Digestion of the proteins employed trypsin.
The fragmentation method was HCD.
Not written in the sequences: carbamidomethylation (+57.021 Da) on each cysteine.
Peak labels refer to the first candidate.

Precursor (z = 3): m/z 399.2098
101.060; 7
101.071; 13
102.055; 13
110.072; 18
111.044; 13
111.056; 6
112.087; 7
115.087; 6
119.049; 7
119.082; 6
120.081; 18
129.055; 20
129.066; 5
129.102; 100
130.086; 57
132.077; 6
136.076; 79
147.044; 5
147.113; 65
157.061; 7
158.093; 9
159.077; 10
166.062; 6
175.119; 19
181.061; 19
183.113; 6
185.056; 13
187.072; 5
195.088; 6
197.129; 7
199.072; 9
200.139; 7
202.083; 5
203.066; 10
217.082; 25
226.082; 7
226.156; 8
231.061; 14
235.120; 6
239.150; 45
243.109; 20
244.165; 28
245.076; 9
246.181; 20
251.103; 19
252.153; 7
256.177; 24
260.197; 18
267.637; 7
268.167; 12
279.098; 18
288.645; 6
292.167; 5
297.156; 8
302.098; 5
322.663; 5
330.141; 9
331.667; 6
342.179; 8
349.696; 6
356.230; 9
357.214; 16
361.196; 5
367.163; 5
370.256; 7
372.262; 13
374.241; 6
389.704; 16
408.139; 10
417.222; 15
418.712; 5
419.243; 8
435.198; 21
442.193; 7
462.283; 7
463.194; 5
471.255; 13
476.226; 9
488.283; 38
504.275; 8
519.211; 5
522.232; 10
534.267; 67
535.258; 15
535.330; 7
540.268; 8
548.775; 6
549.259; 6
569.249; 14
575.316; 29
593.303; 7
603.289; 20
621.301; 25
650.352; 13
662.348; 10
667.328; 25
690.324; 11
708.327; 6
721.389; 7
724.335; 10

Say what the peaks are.
147.113 -> y1 +K, 246.181 -> y2 +V, 374.241 -> y3 +Q, 488.283 -> y4 +N, 575.316 -> y5 +S, 662.348 -> y6 +S, 548.775 -> y9 2+ +RYD, 256.177 -> b2 +VR, 419.243 -> b3 +Y, 534.267 -> b4 +D, 267.637 -> b4 2+, 621.301 -> b5 +S, 708.327 -> b6 +S, 129.102 -> y1-H2O, 130.086 -> y1-NH3, 356.230 -> y3-H2O, 357.214 -> y3-NH3, 471.255 -> y4-NH3, 239.150 -> b2-NH3, 120.081 -> b2-NH3 2+, 603.289 -> b5-H2O, 690.324 -> b6-H2O, 593.303 -> a5, 330.141 -> internal-SNQ, 342.179 -> internal-NQV, 435.198 -> internal-RYD, 522.232 -> internal-RYDS, 101.071 -> imm. Q, 112.087 -> imm. R-NH3, 136.076 -> imm. Y

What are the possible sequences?
VRYDSSNQVK
Probability: 99%
Runners-up: none

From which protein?
Methyl-CpG-binding domain protein 3 (MBD3, O95983), residues 81 to 90.

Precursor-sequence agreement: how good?
theoretical_mz=399.2070; error=+6.9 ppm.

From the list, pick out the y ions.
y1, y2, y3, y4, y5, y6 and y9.

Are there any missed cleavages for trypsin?
1, C-terminal to R2.